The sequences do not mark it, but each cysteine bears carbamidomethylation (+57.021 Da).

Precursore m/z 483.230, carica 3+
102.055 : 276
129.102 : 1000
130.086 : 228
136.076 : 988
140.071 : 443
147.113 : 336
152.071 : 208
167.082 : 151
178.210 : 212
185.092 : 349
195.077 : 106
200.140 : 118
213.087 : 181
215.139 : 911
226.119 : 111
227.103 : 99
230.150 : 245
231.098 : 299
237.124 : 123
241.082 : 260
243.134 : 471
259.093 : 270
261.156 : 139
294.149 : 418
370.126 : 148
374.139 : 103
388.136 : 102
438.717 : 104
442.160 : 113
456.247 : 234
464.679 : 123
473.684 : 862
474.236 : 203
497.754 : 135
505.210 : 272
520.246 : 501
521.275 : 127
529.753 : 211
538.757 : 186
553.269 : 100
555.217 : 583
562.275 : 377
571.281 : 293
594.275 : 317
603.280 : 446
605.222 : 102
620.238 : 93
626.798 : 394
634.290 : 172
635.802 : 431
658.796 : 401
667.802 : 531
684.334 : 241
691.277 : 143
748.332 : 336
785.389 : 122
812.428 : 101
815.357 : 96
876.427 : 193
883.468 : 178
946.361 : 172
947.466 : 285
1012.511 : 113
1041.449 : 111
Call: IEEEAKNNPEM[Oxidation]K (very high, 99%)
Mods: oxidation on M11 | Monoisotopic mass: 1446.6661 Da | Explained intensity: 55% | Precursor neutral mass: 1446.668 Da | Residues whose order the peaks leave open: P9-E10
Fragment matches: y1-H2O (129.10); a2 (215.14); y11++ (667.80); y4 (520.25); b2 (243.13); y10++ (603.28); y11-CH4SO++ (635.80); y2 (294.15); y11-H2O++ (658.80); y6 (748.33); y1 (147.11); y10-H2O++ (594.28); y10-CH4SO++ (571.28); y8 (947.47); immonium E (102.06); y2-CH4SO (230.15); y6-CH4SO (684.33); y4-CH4SO (456.25); y1-NH3 (130.09); y9-H2O++ (529.75); y8++ (474.24); y7 (876.43); y9++ (538.76); y8-CH4SO (883.47); y5 (634.29); internal EEE-H2O (370.13); y9-CH4SO (1012.51); y7++ (438.72); internal PEM[Oxidation] (374.14); internal EEE (388.14); y7-CH4SO (812.43)

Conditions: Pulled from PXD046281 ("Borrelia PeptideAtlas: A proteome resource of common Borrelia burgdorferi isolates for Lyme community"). Taxon: Borreliella burgdorferi. Experimental condition: run type: fraction series; strain: B31-5A4; extract: total proteome, high pH reversed-phase fractionation; fraction: fraction 3.